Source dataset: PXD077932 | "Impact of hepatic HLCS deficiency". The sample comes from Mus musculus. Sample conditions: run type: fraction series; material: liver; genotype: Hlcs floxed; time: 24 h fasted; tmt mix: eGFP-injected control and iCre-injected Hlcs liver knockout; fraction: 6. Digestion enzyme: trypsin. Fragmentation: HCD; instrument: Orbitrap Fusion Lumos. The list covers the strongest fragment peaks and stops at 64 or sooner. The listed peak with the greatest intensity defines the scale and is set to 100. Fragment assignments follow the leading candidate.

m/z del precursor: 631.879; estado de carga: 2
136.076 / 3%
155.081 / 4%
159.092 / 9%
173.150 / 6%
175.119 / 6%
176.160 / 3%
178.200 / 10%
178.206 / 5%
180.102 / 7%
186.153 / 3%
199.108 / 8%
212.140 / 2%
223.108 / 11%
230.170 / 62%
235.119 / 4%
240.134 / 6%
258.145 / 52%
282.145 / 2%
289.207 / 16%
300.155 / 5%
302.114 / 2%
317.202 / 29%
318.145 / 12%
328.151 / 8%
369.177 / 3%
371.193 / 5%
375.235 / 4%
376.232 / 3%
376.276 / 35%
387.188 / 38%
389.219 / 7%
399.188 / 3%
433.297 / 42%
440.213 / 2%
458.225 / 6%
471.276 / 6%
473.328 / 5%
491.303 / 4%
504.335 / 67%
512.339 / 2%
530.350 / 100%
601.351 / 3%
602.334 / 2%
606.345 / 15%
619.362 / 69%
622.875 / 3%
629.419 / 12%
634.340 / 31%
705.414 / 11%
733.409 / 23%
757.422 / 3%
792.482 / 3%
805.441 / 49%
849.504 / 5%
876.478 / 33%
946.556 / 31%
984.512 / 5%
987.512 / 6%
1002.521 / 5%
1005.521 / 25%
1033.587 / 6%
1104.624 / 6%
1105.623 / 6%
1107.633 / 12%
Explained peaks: {"y1 +K(+229.16)": 376.276, "y2 +G": 433.297, "y3 +P": 530.350, "y4 +V": 629.419, "y5 +Y": 792.482, "y6 +G": 849.504, "y7 +P": 946.556, "b1 +(+229.16)-S": 317.202, "b3 +PG": 471.276, "b4 +Y": 634.340, "b5 +V": 733.409, "y3-H2O": 512.339, "a1": 289.207, "a4": 606.345, "a5": 705.414, "precursor-H2O(2+)": 622.875, "int PGY": 318.145, "Y immonium": 136.076, "whole tag": 230.170}
Candidates, best first:
- (+229.16)-SPGYVPGK(+229.16) | very high, 99%
Modified residues: a TMT 6/10/11-plex tag on the N-terminus and a TMT 6/10/11-plex tag on K8 | Matched intensity: 45% | Protein's organism: Mus musculus | Measured neutral mass: 1261.743 Da | Residues whose order the peaks leave open: none